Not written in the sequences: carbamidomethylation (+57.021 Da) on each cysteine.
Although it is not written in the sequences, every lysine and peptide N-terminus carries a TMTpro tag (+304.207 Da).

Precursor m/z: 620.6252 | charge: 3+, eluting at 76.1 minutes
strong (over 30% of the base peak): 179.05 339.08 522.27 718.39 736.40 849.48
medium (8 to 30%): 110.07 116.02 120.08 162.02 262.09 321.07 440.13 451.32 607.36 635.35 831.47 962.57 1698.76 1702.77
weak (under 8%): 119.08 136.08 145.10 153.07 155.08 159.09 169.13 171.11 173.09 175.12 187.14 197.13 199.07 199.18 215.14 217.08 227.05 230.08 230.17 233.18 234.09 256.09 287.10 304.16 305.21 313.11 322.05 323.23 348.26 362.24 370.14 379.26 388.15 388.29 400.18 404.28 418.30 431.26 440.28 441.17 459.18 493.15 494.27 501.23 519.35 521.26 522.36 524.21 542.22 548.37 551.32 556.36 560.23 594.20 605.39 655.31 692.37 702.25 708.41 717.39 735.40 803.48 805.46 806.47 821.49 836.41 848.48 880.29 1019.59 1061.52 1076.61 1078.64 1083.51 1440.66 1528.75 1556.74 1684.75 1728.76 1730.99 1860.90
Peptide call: GCITIIGGGDTATCC (confidence 99%)
Share of listed intensity explained: 67%
Measured neutral mass: 1858.854 Da
Residues the ladder does not order: G9-A12
Assignments:
- 145.10: TA-28 internal
- 155.08: TA-18 internal
- 171.11: IG internal
- 173.09: TA internal
- 179.05: y1
- 187.14: IT-28 internal
- 197.13: IT-18 internal
- 199.07: DT-18 internal
- 215.14: IT internal
- 217.08: DT internal
- 230.08: GGD internal
- 234.09: TC-28 internal
- 262.09: TC internal
- 287.10: GGGD internal
- 305.21: whole tag
- 321.07: y2-18
- 339.08: y2
- 362.24: b1
- 440.13: y3
- 493.15: y4-18
- 494.27: a2
- 522.27: b2
- 594.20: y5-18
- 607.36: a3
- 635.35: b3
- 708.41: a4
- 718.39: b4-18
- 736.40: b4
- 821.49: a5
- 831.47: b5-18
- 849.48: b5
- 880.29: y9-18
- 962.57: b6
- 1019.59: b7
- 1076.61: b8

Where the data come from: Sample: Rattus norvegicus. Sample details: material: hippocampus; time: aged (70 weeks old at start); tmt mix: ethanol gavage and water gavage rats; fraction: 1. Enzyme: trypsin. What were the spectra measured on? Q Exactive HF.